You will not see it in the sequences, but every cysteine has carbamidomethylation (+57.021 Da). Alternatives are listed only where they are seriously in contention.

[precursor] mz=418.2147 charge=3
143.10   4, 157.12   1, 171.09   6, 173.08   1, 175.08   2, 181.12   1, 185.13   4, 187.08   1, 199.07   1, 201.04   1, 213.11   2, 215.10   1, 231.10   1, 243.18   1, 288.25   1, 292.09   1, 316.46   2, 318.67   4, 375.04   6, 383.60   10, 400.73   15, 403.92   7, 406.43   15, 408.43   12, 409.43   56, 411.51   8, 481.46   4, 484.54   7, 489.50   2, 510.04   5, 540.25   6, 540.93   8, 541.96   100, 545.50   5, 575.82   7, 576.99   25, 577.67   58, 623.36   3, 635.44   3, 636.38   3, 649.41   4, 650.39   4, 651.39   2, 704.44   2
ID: VADM[+15.9949]ALHYANK[+4.0251] [98%]
Modified residues: oxidation on M4 and a SILAC label on K11
Calculated monoisotopic mass: 1251.6220 Da
Mass error: +0.2 ppm
Intensity explained: 44%
Bond coverage: 4 of 10
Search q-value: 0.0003
From protein: T-complex protein 1 subunit theta (CCT8, P50990)
Location: 297-307
Taxon: Homo sapiens
Residues the ladder does not order: M4-L6, H7-K11
Fragment assignments: a2 at 143.10 | b2 at 171.09 | y5++ at 318.67 | y8++ at 484.54 | y9++ at 541.96 | y10++ at 577.67 | y5 at 636.38

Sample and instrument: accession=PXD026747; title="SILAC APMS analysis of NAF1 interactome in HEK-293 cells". Species sampled: Homo sapiens. Recorded for this sample: strain: Flp-In T-REx 293; material: cells; time: 3 h induction. enzyme=trypsin. The mass spectrometer was LTQ Orbitrap Elite. Expect fragment mass errors of up to 0.5 m/z.